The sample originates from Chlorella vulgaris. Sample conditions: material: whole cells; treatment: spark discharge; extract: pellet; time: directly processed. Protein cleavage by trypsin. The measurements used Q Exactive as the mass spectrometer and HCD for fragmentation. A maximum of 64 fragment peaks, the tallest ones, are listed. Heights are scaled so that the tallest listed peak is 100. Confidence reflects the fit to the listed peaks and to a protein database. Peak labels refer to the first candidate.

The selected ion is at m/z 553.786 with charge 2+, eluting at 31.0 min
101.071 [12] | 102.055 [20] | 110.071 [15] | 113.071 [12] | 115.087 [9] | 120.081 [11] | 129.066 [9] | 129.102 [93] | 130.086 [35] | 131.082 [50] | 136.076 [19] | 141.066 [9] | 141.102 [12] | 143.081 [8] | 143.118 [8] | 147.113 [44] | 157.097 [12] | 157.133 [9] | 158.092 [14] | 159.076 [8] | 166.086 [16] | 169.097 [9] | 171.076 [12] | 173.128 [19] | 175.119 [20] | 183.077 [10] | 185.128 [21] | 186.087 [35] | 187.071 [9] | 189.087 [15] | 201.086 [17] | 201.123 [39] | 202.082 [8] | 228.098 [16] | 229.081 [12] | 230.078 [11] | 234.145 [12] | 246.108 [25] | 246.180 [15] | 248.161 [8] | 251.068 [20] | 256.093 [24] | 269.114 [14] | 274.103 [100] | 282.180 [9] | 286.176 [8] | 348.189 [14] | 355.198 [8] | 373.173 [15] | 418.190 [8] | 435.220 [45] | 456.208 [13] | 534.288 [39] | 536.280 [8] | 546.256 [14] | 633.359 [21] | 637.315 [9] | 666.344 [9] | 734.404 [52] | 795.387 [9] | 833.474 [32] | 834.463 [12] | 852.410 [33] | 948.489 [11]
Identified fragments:
147.113 → y1
234.145 → y2
348.189 → y3
435.220 → y4
534.288 → y5
633.359 → y6
734.404 → y7
833.474 → y8
159.076 → b1
274.103 → b2
373.173 → b3
129.102 → y1-H2O
130.086 → y1-NH3
418.190 → y4-NH3
256.093 → b2-H2O
456.208 → b4-H2O
131.082 → a1
246.108 → a2
173.128 → internal VT-CO
201.123 → internal VT
202.082 → internal SN
286.176 → internal VVS
Top candidate: [+57.0215]-TDVTVVSNSK (prob. 90%)
Mods: carbamidomethylation on the N-terminus
Chemical formula: C45H79N13O19
Theoretical neutral mass: 1105.5615 Da
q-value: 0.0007
Residues whose order the peaks leave open: none